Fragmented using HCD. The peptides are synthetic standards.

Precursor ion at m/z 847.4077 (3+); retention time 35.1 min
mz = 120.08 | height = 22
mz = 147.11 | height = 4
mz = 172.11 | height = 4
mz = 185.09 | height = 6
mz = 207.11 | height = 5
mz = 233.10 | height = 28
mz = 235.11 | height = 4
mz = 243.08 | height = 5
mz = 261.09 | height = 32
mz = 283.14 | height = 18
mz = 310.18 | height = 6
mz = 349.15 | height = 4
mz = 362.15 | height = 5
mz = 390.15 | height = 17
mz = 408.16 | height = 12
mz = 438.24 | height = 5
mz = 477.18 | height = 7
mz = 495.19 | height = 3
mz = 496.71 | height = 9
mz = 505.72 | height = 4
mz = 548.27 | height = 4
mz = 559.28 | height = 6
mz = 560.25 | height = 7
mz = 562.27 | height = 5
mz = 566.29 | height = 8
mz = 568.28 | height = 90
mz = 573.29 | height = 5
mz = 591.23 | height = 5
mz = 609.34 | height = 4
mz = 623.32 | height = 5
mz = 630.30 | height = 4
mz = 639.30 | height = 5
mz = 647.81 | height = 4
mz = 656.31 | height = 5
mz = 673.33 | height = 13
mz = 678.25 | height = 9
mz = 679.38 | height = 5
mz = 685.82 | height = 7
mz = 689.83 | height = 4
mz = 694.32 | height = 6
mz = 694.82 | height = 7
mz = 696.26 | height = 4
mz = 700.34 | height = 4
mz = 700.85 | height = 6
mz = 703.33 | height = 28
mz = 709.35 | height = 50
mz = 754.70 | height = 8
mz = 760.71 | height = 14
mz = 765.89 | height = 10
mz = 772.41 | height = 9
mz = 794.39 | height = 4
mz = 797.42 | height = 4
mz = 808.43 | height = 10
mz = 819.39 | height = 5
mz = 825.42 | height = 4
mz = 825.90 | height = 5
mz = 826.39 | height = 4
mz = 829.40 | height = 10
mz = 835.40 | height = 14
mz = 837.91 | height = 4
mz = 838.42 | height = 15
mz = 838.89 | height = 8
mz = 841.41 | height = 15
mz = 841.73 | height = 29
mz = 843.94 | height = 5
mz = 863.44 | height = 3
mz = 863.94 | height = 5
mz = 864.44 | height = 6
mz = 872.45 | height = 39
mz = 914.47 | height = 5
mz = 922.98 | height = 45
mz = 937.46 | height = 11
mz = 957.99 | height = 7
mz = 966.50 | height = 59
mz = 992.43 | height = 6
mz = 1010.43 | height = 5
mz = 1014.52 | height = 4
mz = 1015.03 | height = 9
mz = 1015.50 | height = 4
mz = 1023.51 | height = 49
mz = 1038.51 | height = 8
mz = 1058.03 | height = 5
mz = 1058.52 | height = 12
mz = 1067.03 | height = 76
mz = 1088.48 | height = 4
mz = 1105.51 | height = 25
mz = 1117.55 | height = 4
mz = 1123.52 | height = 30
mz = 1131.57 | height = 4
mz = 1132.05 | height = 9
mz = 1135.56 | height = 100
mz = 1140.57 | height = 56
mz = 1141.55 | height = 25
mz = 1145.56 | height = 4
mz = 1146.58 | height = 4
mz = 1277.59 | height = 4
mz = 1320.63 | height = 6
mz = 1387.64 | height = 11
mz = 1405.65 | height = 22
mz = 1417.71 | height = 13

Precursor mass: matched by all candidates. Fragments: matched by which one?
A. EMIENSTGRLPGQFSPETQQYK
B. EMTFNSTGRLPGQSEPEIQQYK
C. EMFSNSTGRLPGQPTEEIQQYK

The answer is EMFSNSTGRLPGQPTEEIQQYK, option C.

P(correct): 99%
Assignments: 120.08: F immonium; 147.11: y1+; 207.11: internal FS-CO; 233.10: a2+; 235.11: internal FS; 243.08: b2-H2O+; 261.09: b2+; 283.14: internal PGQ; 310.18: y2+; 349.15: internal FSN; 390.15: b3-H2O+; 408.16: b3+; 438.24: y3+; 477.18: b4-H2O+; 495.19: b4+; 496.71: b9-H2O++; 505.72: b9++; 559.28: y9-H2O++; 562.27: b10++; 566.29: y4+; 568.28: y9++; 591.23: b5-H2O+; 623.32: y10-H2O++; 630.30: b12-H2O++; 639.30: b12++; 678.25: b6-H2O+; 679.38: y5+; 694.32: b13-H2O++; 694.82: b13-NH3++; 696.26: b6+; 700.34: y12-H2O++; 700.85: y12-NH3++; 703.33: b13++; 709.35: y12++; 760.71: y20+++; 765.89: y13++; 808.43: y6+; 841.41: precursor-H2O+++; 841.73: precursor-NH3+++; 843.94: y14++; 863.94: y15-NH3++; 864.44: y15-NH3++ iso1; 872.45: y15++; 914.47: y16-NH3++; 922.98: y16++; 937.46: y7+; 957.99: y17-NH3++; 966.50: y17++; 992.43: b9-H2O+; 1010.43: b9+; 1014.52: y18-H2O++; 1023.51: y18++; 1038.51: y8+; 1058.03: y19-H2O++; 1058.52: y19-NH3++; 1067.03: y19++; 1105.51: b10-H2O+; 1117.55: y9-H2O+; 1123.52: b10+; 1131.57: y20-H2O++; 1132.05: y20-NH3++; 1135.56: y9+; 1140.57: y20++; 1277.59: b12+; 1320.63: y11+; 1387.64: b13-H2O+; 1405.65: b13+; 1417.71: y12+